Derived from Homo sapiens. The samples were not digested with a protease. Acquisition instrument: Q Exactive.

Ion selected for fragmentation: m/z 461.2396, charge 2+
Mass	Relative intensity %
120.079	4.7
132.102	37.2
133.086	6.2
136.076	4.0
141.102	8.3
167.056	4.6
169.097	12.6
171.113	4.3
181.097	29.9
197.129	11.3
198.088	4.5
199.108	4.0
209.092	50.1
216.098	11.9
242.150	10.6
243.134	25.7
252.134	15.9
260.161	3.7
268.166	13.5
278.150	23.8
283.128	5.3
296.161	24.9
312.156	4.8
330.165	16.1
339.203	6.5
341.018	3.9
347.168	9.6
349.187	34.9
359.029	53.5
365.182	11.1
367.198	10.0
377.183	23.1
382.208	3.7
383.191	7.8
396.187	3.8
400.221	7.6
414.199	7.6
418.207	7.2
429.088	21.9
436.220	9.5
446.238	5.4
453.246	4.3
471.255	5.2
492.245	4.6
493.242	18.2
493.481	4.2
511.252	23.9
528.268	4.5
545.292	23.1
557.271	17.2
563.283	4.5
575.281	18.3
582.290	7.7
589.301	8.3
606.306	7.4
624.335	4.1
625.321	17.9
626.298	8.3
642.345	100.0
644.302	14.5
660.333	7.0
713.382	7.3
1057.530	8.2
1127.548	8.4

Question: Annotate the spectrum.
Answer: 132.102 = y1 +L | 260.161 = y2 +Q | 545.292 = y5 +PTS | 713.382 = y7 +PA | 209.092 = b2 +[Gln->pyro-Glu]-QP | 377.183 = b4 +PA | 575.281 = b6 +PT | 242.150 = y2-H2O | 243.134 = y2-NH3 | 330.165 = y3-NH3 | 528.268 = y5-NH3 | 557.271 = b6-H2O | 644.302 = b7-H2O | 181.097 = a2 | 278.150 = a3 | 349.187 = a4 | 367.198 = internal-PAPT | 414.199 = internal-PTSQ | 582.290 = internal-PAPTSQ

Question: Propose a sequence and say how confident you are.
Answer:
  [Gln->pyro-Glu]-QPPAPTSQL (99%)